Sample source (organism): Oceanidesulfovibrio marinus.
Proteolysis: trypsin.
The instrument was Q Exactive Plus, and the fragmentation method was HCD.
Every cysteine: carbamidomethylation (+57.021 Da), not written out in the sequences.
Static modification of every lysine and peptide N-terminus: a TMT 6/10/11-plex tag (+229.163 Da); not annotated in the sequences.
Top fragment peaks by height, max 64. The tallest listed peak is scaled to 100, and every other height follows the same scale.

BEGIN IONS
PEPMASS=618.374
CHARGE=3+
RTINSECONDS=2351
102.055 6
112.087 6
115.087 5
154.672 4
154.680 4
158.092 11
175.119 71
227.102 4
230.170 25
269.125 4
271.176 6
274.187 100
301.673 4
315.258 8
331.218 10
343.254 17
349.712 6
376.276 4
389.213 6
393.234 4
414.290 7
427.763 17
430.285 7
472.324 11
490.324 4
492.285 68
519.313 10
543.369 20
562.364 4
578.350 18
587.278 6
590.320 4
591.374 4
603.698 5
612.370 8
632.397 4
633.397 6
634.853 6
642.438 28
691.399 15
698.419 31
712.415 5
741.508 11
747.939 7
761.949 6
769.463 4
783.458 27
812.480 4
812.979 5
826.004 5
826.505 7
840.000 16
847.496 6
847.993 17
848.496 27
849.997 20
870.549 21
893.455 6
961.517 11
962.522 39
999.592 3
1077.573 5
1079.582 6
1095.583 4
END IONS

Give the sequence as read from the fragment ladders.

With m/z 618.374 and charge 3+, the precursor has a neutral mass of 1852.100 Da.

For the y series, read from the C-terminus and start from water plus a proton (19.018):
y1 175.119: +156.101 = R
y? 472.324: +297.205 = an unassigned stretch
y? 698.419: +226.095 = possibly E + P (order not shown)
Beyond the last y ion, up to the whole peptide (MH+): 1154.69 = an unassigned stretch

b series from the N-terminal end, starting value H+ (1.007):
b1 331.218: +330.211 = T with the terminal +229.16
b2 430.285: +99.067 = V
b3 543.369: +113.084 = L/I
b4 642.438: +99.069 = V
b5 741.508: +99.070 = V
b6 870.549: +129.041 = E
b7 999.592: +129.043 = E

b 999.592 plus y 698.419 differs from the neutral mass plus two protons by 156.10 = R

Together the steps give TVLVVEER[226.095 Da][297.205 Da]R, with each open stretch written as its mass. L stands for leucine or isoleucine, which have the same mass.

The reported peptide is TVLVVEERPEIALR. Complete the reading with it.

Gap 226.095 -> PE (226.095)
Gap 297.205 -> IAL (297.205)
Whole peptide: calculated 1852.098 Da, measured 1852.100.

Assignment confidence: 99%
Assigned peaks: immonium E at 102.06, immonium R-NH3 at 112.09, y1-NH3 at 158.09, y1 at 175.12, int(PE) at 227.10, cleaved tag at 230.17, y2-NH3 at 271.18, b1 at 331.22, y6++ at 349.71, y7++ at 427.76, b2 at 430.29, y4 at 472.32, y8++ at 492.29, b3 at 543.37, b8++ at 578.35, prec-H2O+++ at 612.37, b4 at 642.44, b10++ at 691.40, y6 at 698.42, y12++ at 712.42, b5 at 741.51, b11++ at 747.94, y13++ at 761.95, b12++ at 783.46, b13++ at 840.00, b6 at 870.55, b7 at 999.59, y9-NH3 at 1095.58